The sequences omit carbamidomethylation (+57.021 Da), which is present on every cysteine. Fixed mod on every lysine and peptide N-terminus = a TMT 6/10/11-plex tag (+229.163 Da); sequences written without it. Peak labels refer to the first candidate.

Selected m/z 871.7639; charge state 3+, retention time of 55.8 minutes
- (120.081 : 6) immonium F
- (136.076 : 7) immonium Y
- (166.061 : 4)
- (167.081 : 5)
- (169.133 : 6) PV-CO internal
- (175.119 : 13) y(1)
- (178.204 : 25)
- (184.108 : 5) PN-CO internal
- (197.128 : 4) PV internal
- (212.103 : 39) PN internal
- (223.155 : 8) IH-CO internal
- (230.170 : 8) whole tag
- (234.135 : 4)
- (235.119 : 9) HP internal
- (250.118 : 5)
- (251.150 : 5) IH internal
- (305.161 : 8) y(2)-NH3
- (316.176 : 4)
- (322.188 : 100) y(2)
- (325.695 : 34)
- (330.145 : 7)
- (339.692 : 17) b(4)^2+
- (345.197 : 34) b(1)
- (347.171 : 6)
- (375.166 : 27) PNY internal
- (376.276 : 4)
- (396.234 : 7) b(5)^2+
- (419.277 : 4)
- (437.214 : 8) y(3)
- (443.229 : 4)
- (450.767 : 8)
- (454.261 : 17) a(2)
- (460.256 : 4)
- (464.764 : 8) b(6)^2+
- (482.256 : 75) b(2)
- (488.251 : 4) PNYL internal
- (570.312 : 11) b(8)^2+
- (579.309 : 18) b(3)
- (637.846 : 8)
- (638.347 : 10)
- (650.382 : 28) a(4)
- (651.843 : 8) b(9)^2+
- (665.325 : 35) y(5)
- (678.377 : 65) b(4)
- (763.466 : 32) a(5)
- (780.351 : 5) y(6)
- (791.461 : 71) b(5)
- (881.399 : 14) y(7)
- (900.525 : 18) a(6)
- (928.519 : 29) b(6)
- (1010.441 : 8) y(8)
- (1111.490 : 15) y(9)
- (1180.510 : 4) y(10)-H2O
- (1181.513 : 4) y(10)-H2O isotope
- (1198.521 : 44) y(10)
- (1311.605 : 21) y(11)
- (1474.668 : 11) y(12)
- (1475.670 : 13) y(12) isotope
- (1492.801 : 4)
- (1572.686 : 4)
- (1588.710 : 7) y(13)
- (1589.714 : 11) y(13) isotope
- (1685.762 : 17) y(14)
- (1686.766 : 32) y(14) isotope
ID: DHPVIHPNYLSTETDVEDFR (99%)
Modifications: only the fixed ones; Precursor mass error: -0.4 ppm; Bond coverage: 18 of 19; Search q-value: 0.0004; Protein: Choline dehydrogenase, mitochondrial (Chdh, Q8BJ64); Position in protein: 446-465; Species: Mus musculus

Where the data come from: The sample material stems from Mus musculus. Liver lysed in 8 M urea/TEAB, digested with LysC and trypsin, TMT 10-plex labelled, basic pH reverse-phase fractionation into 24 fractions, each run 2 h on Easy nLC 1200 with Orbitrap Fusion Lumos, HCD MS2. Conditions of this sample: run type: fraction series; material: liver; genotype: Hlcs floxed; time: 24 h fasted; tmt mix: eGFP-injected control and iCre-injected Hlcs liver knockout; fraction: 19. Protease used: trypsin. Fragmentation by HCD; spectra measured on Orbitrap Fusion Lumos.